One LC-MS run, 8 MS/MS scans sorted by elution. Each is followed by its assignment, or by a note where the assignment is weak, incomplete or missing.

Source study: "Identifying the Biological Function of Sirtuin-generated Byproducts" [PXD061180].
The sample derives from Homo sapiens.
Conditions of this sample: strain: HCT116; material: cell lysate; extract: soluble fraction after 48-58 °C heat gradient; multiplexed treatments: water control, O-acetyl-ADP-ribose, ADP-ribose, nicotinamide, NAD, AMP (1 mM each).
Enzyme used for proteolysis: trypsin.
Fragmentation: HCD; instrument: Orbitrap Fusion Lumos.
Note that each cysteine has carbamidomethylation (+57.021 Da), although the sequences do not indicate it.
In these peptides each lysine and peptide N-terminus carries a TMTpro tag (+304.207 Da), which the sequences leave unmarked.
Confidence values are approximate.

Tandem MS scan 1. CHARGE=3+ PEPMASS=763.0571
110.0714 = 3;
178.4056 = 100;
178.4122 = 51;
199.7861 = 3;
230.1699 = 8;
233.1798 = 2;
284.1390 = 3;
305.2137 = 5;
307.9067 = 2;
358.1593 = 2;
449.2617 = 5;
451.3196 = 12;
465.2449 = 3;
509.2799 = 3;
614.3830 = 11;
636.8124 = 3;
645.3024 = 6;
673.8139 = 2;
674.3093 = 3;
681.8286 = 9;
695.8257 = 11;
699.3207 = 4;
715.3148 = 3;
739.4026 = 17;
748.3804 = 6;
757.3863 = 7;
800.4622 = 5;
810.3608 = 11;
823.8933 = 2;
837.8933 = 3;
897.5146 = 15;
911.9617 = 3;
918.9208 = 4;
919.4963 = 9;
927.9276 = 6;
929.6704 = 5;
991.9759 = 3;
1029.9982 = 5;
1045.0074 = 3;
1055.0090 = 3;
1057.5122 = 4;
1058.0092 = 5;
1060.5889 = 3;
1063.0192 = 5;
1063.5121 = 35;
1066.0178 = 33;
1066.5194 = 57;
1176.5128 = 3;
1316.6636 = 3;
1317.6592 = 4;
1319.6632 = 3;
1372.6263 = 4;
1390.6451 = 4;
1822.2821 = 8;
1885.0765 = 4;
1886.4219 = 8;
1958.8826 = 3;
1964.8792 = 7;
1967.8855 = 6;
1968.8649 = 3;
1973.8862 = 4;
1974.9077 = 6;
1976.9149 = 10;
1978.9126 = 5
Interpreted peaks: none made
Peptide call: no confident match

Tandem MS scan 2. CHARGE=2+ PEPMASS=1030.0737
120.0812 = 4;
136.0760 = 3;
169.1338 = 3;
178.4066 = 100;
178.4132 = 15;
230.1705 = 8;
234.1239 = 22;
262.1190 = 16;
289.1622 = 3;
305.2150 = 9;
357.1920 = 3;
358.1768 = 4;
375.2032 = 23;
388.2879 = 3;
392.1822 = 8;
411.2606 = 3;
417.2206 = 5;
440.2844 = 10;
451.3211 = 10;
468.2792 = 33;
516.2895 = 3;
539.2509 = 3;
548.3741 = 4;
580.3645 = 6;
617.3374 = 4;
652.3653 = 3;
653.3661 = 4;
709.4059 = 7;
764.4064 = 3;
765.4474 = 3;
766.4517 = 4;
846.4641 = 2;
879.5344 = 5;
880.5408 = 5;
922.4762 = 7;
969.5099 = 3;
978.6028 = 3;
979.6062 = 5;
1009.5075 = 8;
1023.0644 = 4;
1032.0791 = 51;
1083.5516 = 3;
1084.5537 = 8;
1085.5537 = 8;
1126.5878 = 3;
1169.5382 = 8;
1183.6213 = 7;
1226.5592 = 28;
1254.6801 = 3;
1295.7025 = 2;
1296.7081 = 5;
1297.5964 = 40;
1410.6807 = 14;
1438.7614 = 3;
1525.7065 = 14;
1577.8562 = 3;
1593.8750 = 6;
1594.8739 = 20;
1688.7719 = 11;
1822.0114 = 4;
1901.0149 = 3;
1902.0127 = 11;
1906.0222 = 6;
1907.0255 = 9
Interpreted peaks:
m/z 451.3211: y1
m/z 580.3645: y2
m/z 709.4059: y3
m/z 468.2792: b1
m/z 652.3653: b3
m/z 765.4474: b4
m/z 440.2844: a1
m/z 136.0760: immonium Y
m/z 305.2150: tag ion
Peptide call: YPSIIVNCVEEK
Assignment confidence: 70%

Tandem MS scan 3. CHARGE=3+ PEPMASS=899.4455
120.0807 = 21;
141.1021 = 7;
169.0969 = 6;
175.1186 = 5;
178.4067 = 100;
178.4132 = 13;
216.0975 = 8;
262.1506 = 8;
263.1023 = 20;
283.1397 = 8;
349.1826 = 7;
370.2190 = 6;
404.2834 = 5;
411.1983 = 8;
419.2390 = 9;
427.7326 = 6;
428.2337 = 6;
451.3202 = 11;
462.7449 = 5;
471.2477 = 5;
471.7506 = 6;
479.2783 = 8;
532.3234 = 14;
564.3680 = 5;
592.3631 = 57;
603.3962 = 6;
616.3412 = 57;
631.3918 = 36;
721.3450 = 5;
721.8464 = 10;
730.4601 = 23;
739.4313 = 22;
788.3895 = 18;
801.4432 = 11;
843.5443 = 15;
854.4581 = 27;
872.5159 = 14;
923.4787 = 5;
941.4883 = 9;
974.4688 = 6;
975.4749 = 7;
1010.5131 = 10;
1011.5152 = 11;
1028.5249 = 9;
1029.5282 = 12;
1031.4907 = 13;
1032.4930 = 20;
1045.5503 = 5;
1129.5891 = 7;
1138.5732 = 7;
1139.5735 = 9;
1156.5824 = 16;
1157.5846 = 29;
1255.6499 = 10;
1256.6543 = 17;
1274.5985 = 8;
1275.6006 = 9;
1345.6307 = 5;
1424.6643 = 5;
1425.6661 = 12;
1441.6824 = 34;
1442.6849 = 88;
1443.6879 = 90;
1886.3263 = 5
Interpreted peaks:
m/z 175.1186: y1
m/z 262.1506: y2
m/z 349.1826: y3
m/z 616.3412: y6
m/z 788.3895: y8
m/z 974.4688: y9
m/z 1031.4907: y10
m/z 1441.6824: y14
m/z 721.3450: y14 2+
m/z 479.2783: b2
m/z 592.3631: b3
m/z 739.4313: b4
m/z 854.4581: b5
m/z 941.4883: b6
m/z 1028.5249: b7
m/z 1156.5824: b8
m/z 1255.6499: b9
m/z 1424.6643: y14-NH3
m/z 923.4787: b6-H2O
m/z 1010.5131: b7-H2O
m/z 1138.5732: b8-H2O
m/z 564.3680: a3
m/z 283.1397: int. PAN
m/z 411.1983: int. PANQ
m/z 120.0807: immonium F
m/z 975.4749: y9 iso1
m/z 1011.5152: b7-H2O iso1
m/z 1139.5735: b8-H2O iso1
Peptide call: SSLFDSSQVPANQGWGDGPLSSR
Assignment confidence: 99%

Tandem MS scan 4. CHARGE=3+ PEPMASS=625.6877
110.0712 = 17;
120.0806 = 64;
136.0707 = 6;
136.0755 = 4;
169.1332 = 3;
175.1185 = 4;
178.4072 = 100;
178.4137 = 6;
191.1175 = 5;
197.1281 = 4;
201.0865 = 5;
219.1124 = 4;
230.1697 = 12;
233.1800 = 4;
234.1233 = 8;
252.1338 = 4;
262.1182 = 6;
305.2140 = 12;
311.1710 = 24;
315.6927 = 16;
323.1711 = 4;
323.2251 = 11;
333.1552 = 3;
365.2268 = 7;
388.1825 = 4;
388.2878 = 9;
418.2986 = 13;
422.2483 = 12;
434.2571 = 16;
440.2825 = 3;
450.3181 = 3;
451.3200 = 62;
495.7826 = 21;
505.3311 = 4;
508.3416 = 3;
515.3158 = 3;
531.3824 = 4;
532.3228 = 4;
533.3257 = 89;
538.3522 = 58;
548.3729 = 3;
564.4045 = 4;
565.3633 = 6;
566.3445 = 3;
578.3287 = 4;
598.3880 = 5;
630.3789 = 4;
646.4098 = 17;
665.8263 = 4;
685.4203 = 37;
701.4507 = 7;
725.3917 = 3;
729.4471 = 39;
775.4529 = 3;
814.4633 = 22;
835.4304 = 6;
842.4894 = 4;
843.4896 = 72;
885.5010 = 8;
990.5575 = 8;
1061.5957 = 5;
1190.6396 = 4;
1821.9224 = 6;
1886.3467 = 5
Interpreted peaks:
m/z 451.3200: y1
m/z 538.3522: y2
m/z 685.4203: y3
m/z 814.4633: y4
m/z 885.5010: y5
m/z 434.2571: b1
m/z 533.3257: b2
m/z 630.3789: b3
m/z 729.4471: b4
m/z 843.4896: b5
m/z 990.5575: b6
m/z 1061.5957: b7
m/z 1190.6396: b8
m/z 515.3158: b2-H2O
m/z 505.3311: a2
m/z 701.4507: a4
m/z 169.1332: int. VP-CO
m/z 191.1175: int. FA-CO
m/z 197.1281: int. VP
m/z 201.0865: int. AE
m/z 219.1124: int. FA
m/z 234.1233: int. NF-CO
m/z 262.1182: int. NF
m/z 311.1710: int. PVN
m/z 333.1552: int. NFA
m/z 120.0806: immonium F
m/z 305.2140: tag ion
Peptide call: EVPVNFAEFSK
Assignment confidence: 99%

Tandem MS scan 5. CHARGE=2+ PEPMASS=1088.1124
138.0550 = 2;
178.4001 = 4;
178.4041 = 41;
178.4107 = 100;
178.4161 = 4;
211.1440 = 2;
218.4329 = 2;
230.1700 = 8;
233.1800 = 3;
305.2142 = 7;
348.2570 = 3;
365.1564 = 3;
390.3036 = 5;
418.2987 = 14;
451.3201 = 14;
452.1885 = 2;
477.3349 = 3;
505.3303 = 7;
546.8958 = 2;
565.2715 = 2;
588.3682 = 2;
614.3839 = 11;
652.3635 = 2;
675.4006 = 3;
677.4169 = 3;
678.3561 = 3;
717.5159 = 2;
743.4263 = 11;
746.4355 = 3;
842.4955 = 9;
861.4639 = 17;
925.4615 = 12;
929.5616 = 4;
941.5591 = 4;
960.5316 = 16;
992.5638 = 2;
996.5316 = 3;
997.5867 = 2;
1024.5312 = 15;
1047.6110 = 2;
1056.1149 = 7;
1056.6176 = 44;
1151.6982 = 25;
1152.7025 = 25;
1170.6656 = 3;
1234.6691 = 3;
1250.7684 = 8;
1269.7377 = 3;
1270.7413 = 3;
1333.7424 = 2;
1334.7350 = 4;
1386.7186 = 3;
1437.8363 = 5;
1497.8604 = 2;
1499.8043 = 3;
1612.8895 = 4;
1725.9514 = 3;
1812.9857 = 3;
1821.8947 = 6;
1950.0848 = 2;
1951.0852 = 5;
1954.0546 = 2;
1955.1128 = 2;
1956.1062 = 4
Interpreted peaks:
m/z 451.3201: y1
m/z 614.3839: y2
m/z 743.4263: y3
m/z 842.4955: y4
m/z 941.5591: y5
m/z 1151.6982: y7
m/z 1250.7684: y8
m/z 418.2987: b1
m/z 505.3303: b2
m/z 652.3635: b3
m/z 925.4615: b6
m/z 1024.5312: b7
m/z 1234.6691: b9
m/z 1333.7424: b10
m/z 588.3682: b3-CH4SO
m/z 675.4006: b4-CH4SO
m/z 746.4355: b5-CH4SO
m/z 861.4639: b6-CH4SO
m/z 960.5316: b7-CH4SO
m/z 1170.6656: b9-CH4SO
m/z 1269.7377: b10-CH4SO
m/z 390.3036: a1
m/z 477.3349: a2
m/z 996.5316: a7
m/z 1056.1149: precursor-CH4SO 2+
m/z 305.2142: tag ion
m/z 1152.7025: y7 iso1
m/z 1270.7413: b10-CH4SO iso1
Peptide call: LSM(+15.99)SADVPLVVEYK
Assignment confidence: 99%

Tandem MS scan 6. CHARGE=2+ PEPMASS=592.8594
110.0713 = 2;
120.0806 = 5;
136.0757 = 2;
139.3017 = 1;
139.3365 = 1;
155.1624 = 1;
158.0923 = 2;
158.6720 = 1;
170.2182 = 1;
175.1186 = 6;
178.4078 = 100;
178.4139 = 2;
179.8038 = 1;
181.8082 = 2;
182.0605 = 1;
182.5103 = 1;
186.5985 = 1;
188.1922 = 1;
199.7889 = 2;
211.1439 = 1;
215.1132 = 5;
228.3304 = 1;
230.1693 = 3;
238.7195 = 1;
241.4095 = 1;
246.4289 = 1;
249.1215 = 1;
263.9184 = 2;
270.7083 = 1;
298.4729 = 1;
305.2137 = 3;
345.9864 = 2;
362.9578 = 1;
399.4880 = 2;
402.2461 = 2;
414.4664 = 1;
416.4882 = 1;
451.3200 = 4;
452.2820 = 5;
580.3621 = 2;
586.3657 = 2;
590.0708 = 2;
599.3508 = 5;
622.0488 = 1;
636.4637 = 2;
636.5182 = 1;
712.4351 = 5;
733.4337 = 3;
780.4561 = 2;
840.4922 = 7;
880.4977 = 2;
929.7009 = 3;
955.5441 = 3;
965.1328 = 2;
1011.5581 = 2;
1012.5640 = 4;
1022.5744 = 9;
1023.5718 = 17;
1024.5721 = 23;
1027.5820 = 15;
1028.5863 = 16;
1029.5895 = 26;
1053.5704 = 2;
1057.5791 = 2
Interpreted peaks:
m/z 175.1186: y1
m/z 402.2461: y4
m/z 586.3657: y6
m/z 733.4337: y7
m/z 452.2820: b1
m/z 599.3508: b2
m/z 712.4351: b3
m/z 840.4922: b5
m/z 158.0923: y1-NH3
m/z 215.1132: y2-NH3
m/z 120.0806: immonium F
m/z 305.2137: tag ion
Peptide call: FFLAGIGR
Assignment confidence: 80%

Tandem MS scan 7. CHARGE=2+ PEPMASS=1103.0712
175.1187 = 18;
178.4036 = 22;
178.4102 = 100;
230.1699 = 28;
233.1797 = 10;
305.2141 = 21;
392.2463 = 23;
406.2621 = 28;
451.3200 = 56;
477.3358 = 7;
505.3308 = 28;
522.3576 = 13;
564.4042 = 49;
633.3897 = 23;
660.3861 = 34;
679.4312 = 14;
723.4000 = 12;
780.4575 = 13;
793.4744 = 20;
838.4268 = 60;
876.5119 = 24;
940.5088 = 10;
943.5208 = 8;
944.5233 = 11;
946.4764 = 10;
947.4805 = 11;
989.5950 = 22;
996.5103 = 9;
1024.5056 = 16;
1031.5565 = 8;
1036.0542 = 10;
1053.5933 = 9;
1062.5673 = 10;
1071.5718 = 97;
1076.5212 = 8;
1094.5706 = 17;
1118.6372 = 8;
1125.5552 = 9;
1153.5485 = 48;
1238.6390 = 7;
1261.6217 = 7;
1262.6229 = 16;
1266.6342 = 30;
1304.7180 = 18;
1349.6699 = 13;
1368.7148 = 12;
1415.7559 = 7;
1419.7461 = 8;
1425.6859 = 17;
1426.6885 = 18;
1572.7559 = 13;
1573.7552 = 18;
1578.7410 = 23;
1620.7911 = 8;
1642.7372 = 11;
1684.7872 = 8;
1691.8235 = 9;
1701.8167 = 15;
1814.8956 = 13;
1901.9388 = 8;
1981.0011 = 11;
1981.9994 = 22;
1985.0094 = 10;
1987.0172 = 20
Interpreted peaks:
m/z 175.1187: y1
m/z 660.3861: y5
m/z 946.4764: y8
m/z 1261.6217: y11
m/z 392.2463: b1
m/z 505.3308: b2
m/z 633.3897: b3
m/z 780.4575: b4
m/z 943.5208: b5
m/z 477.3358: a2
m/z 305.2141: tag ion
m/z 944.5233: b5 iso1
m/z 947.4805: y8 iso1
m/z 1262.6229: y11 iso1
Peptide call: SLQFYSVENGDCLLVR at M+1
Assignment confidence: 90%

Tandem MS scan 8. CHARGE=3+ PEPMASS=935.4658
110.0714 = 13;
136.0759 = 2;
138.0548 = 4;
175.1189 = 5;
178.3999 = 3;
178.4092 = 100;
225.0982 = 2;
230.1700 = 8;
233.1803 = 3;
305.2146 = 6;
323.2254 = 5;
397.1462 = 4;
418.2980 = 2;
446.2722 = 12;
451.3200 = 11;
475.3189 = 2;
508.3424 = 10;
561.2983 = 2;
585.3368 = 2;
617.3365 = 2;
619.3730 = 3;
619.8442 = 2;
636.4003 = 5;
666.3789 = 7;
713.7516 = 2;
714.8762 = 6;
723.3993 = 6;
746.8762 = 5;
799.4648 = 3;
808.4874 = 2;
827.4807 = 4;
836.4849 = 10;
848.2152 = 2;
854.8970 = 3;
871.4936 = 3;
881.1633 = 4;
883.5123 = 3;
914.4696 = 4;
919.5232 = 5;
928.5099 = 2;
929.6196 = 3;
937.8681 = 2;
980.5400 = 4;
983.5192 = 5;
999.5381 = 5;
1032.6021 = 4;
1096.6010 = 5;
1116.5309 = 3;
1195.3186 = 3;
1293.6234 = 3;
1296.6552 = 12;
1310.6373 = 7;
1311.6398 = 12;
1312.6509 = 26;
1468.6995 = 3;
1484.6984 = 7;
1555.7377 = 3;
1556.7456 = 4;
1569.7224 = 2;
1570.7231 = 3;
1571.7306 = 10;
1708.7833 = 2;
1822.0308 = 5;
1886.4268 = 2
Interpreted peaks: none made
Peptide call: unassigned